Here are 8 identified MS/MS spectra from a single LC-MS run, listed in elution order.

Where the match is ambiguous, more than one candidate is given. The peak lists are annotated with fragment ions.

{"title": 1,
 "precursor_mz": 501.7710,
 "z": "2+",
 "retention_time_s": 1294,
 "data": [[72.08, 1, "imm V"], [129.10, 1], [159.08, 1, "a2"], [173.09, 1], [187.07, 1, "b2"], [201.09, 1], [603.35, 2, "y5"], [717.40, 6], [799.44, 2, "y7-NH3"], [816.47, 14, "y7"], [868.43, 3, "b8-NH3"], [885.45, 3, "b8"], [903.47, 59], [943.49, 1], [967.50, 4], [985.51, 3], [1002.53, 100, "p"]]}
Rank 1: GEGREVTRV - 90%
Species: Homo sapiens

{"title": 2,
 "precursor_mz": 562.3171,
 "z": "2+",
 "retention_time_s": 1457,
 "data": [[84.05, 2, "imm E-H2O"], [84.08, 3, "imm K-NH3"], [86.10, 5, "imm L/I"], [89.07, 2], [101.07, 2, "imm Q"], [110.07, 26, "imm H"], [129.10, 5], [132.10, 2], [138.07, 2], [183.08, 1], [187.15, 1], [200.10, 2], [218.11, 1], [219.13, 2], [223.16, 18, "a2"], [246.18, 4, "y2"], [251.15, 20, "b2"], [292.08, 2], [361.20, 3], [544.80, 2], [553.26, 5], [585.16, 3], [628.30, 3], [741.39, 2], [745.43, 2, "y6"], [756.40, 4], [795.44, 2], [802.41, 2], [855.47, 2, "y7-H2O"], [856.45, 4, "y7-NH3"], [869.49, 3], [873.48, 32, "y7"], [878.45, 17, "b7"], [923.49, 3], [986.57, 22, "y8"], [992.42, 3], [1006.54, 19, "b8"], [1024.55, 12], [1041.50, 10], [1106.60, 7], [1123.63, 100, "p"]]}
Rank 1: HLQERVDKV - 99%
Species: Homo sapiens

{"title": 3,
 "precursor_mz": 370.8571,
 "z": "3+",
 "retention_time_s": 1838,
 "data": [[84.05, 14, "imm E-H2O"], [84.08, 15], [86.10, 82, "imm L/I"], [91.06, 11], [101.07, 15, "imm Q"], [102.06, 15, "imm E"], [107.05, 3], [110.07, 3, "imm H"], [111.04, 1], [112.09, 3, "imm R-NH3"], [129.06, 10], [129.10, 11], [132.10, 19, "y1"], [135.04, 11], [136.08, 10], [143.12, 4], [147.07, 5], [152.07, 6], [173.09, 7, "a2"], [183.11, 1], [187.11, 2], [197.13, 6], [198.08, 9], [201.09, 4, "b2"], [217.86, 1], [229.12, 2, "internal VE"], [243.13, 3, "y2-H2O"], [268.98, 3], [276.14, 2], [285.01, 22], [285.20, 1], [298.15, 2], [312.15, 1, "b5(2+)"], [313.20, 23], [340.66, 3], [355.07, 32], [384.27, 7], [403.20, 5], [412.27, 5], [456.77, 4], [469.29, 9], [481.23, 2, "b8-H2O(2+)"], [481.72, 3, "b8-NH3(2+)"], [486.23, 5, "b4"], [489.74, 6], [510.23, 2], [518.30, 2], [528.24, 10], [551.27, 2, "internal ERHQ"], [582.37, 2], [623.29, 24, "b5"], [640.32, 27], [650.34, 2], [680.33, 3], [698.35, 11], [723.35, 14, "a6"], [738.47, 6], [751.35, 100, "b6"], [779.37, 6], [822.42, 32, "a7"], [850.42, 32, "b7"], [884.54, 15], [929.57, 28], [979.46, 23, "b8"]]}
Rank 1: AEERHQVEI - 99%
Species: Homo sapiens

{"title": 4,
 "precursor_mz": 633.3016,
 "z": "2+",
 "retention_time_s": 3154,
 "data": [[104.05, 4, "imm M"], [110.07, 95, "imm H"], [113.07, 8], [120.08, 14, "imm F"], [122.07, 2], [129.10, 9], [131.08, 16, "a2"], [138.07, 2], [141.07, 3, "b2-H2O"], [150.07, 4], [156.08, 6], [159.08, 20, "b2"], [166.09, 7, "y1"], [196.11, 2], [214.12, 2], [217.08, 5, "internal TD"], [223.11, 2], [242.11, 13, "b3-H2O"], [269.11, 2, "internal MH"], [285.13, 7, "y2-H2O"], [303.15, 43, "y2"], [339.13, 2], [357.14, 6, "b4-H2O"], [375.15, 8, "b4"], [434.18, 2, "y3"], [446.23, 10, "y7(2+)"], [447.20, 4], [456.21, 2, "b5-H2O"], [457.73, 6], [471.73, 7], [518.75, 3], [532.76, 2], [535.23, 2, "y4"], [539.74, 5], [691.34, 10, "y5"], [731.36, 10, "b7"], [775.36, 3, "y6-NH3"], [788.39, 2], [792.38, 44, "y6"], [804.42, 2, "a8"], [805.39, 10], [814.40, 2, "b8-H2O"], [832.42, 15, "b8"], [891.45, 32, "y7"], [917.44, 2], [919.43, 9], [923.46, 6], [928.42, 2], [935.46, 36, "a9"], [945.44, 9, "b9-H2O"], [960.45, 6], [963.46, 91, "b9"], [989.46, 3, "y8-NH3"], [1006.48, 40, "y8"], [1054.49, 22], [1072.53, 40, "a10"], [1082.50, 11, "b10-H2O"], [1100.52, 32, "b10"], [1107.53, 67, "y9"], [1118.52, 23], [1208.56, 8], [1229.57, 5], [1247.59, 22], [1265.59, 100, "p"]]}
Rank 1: GTTDVTRTMHF - 99%
Species: Homo sapiens

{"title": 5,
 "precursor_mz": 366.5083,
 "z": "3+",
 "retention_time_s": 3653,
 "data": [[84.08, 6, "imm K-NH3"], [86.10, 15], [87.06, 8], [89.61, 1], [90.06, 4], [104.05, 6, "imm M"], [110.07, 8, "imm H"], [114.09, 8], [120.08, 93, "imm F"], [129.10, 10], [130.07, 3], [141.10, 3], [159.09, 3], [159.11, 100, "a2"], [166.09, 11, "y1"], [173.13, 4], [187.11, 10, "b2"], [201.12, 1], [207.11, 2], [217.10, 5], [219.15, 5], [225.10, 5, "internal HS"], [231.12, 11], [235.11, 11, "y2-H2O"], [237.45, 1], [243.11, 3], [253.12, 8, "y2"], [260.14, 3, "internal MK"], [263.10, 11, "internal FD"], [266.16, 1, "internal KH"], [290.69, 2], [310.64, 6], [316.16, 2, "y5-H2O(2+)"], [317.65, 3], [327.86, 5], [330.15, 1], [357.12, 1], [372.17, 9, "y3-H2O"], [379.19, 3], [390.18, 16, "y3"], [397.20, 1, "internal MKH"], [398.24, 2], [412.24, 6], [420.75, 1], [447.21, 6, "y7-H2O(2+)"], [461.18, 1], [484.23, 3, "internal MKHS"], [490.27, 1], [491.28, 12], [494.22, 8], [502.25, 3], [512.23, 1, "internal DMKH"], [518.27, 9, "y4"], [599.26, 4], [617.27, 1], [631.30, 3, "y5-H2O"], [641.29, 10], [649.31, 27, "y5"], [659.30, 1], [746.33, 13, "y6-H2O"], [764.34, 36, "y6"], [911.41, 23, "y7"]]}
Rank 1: SVFDMKHSF - 99%
Species: Homo sapiens

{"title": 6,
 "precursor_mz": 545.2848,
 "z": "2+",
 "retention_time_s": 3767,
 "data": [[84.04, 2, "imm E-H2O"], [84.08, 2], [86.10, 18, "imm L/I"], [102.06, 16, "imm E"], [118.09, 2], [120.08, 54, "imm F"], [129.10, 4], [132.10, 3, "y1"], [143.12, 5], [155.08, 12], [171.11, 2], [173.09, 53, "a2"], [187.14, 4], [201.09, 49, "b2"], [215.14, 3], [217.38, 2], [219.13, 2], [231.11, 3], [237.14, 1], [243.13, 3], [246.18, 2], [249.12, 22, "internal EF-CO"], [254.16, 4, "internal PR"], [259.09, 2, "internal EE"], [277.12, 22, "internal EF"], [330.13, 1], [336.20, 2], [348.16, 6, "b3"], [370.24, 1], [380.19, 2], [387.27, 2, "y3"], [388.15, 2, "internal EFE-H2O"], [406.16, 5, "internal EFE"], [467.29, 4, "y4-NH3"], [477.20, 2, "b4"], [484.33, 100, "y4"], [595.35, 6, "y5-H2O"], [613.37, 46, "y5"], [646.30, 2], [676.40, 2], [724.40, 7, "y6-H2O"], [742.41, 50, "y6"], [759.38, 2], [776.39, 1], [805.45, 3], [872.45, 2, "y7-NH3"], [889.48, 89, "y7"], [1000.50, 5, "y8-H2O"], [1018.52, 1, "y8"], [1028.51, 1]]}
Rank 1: AEFEEPRVI - 99%
Species: Homo sapiens

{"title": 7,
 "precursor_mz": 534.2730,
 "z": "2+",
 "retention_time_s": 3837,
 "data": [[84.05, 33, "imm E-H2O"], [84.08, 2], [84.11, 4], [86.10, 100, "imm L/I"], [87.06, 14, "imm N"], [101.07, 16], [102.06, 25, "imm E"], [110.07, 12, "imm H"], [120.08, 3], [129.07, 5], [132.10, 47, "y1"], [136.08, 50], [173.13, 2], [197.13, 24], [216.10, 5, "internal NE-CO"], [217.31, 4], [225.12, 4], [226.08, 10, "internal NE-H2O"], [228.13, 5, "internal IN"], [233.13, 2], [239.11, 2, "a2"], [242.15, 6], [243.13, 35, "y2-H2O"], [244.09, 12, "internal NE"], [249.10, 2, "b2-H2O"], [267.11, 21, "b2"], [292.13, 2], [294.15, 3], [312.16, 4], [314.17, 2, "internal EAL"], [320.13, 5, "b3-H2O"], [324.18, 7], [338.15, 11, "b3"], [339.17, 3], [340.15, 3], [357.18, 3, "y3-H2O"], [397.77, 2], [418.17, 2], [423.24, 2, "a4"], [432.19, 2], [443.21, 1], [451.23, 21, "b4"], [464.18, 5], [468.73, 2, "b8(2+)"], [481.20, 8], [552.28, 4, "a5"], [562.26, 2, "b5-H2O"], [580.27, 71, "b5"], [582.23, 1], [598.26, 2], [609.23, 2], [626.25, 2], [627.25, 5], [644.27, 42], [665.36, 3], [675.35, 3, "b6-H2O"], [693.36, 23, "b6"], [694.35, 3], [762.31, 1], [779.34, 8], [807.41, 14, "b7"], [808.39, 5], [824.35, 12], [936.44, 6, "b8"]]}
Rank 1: HEALEINEI - 99%
Species: Homo sapiens

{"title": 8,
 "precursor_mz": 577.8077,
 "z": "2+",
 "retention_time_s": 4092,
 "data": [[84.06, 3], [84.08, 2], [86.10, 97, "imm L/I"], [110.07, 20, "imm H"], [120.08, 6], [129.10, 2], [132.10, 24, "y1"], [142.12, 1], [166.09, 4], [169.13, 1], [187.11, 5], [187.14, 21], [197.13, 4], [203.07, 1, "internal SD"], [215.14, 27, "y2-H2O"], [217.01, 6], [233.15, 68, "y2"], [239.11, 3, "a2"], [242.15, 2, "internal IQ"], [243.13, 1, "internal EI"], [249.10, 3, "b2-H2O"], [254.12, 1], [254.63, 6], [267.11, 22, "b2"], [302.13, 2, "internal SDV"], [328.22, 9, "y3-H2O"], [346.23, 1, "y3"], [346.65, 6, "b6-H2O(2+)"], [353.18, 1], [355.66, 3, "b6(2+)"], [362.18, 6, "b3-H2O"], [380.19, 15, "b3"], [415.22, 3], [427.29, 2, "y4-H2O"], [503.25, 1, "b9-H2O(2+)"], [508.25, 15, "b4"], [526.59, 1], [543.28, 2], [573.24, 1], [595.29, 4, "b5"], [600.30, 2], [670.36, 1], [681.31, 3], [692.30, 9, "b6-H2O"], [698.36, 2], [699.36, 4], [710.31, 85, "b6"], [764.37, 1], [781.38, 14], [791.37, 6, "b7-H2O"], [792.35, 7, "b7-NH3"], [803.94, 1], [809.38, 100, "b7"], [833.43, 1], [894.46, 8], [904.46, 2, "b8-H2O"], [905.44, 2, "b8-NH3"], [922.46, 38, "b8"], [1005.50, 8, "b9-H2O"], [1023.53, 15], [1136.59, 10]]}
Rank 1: HEIQSDVLTI - 99%
Species: Homo sapiens

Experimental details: Species sampled: Homo sapiens. Sample conditions: extract: MHC class I immunoprecipitated peptides. A protease was not used on the sample before the peptides were measured. Data were collected on orbitrap.